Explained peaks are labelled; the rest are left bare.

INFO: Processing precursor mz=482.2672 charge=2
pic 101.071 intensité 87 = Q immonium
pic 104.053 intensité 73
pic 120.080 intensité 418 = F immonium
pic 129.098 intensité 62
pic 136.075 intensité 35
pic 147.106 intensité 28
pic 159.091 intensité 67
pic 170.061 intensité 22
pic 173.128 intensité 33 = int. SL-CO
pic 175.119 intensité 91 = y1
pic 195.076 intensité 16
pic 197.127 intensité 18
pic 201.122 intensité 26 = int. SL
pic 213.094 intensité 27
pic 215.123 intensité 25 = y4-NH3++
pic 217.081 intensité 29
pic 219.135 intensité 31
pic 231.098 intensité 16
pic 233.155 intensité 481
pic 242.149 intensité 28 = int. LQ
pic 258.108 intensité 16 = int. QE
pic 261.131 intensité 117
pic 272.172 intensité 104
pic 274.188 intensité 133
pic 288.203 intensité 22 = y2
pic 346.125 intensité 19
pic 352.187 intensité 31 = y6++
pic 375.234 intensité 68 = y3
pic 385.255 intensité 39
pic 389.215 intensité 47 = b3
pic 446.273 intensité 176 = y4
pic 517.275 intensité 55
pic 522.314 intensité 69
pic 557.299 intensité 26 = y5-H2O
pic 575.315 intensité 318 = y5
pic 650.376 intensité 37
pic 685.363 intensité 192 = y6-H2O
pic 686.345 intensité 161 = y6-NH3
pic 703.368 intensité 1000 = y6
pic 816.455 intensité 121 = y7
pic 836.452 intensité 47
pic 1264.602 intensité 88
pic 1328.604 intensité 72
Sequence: FLQEASLR (0.99)
PTMs: none | Elemental formula: C43H70N12O13 | Theoretical neutral mass: 962.5185 Da | Share of listed intensity explained: 63%

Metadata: The protease here was trypsin.